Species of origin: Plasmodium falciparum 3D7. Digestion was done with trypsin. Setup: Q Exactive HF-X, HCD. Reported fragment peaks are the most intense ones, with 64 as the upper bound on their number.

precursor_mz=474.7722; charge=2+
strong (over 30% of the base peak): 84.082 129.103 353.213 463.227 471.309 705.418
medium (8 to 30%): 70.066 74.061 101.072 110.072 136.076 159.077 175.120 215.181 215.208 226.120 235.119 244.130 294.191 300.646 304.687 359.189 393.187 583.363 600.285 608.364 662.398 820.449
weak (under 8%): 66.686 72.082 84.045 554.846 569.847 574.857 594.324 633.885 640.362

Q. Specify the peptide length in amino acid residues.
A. A total of 8 residues.

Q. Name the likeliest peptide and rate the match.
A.
* KDPHAPKR	confident

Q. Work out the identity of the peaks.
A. 175.120 y1, 471.309 y4, 608.364 y5, 304.687 y5^2+, 705.418 y6, 353.213 y6^2+, 820.449 y7, 244.130 b2, 226.120 b2-H2O, 235.119 int PH, 70.066 immonium P, 84.082 immonium K-NH3, 110.072 immonium H

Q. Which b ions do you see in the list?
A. b2.